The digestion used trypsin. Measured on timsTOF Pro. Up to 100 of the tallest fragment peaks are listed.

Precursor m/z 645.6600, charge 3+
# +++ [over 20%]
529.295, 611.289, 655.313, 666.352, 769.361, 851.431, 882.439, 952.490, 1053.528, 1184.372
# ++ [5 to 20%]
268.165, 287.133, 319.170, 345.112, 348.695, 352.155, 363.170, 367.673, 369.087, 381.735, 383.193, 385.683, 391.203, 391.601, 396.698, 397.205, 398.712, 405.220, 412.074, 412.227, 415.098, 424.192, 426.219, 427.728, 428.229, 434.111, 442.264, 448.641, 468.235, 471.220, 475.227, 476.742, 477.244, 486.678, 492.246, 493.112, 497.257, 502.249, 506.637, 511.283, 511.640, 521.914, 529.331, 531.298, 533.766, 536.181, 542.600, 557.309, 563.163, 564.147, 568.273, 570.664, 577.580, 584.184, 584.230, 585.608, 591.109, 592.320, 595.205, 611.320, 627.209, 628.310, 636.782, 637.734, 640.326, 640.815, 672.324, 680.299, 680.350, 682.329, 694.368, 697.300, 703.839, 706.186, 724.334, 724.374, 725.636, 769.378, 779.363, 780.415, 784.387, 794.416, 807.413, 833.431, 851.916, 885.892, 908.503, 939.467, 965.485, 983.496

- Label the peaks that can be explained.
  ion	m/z
y5	529.295
y6	666.352
y8	794.416
y9	851.431
y9^2	426.219
y10	952.490
y10^2	476.742
y11	1053.528
b3	287.133
b6	655.313
b7	769.361
b8	882.439
b9	983.496
b9^2	492.246
b14^2	703.839
y5-H2O	511.283
y9-H2O	833.431
y10-NH3^2	468.235
b9-H2O	965.485
b10-H2O^2	533.766
internal PIG	268.165
internal PIGD	383.193
internal GHPI	405.220

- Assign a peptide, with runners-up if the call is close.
  SAQRPDNLTTGAGHPIGDK
Reliability: firm

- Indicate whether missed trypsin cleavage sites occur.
  Missed cleavages: none.

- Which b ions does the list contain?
  b3, b6, b7, b8, b9 and b14.